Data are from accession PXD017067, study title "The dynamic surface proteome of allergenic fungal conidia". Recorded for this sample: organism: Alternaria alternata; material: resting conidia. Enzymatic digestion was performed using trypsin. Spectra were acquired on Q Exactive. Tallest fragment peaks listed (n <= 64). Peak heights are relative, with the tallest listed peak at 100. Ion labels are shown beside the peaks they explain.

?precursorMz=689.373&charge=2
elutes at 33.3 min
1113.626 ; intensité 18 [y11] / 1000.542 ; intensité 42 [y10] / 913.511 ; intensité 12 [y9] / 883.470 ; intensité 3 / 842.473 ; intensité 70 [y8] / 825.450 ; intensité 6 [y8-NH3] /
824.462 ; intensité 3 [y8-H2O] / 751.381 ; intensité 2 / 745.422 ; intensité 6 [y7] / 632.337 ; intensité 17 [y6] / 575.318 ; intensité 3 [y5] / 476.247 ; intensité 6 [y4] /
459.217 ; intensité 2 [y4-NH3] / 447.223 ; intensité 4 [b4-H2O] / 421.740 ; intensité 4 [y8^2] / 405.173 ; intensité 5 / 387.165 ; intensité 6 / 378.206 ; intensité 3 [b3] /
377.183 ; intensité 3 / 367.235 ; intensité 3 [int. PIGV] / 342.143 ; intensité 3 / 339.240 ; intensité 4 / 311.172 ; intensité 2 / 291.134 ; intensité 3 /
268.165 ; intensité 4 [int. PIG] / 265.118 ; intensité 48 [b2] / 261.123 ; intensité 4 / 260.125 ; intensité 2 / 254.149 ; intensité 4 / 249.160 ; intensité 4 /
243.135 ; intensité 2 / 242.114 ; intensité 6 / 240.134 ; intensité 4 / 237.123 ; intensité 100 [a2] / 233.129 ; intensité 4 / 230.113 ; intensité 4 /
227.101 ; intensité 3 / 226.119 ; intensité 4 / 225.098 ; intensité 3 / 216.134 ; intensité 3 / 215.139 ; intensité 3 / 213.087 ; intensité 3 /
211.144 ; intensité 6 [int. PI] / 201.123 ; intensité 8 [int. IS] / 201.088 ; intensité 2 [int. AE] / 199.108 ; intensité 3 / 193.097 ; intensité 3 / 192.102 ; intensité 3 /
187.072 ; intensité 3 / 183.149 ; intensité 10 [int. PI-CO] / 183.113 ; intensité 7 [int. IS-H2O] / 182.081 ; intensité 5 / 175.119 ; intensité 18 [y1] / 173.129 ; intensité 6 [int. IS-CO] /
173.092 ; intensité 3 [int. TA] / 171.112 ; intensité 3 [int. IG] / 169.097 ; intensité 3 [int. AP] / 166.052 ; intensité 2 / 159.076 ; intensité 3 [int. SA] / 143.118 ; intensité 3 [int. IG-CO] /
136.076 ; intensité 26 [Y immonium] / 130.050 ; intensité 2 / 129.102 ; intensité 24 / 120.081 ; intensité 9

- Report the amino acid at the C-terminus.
  R (arginine).

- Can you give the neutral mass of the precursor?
  1376.731 Da, from (m/z − 1.00728) × 2.

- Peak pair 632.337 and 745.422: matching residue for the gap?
  Difference 113.085, in line with leucine or isoleucine (L/I) (residue mass 113.084).

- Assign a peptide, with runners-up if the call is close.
  TYISAPIGVTAER
Assignment confidence: 99%

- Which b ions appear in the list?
  b2 and b3.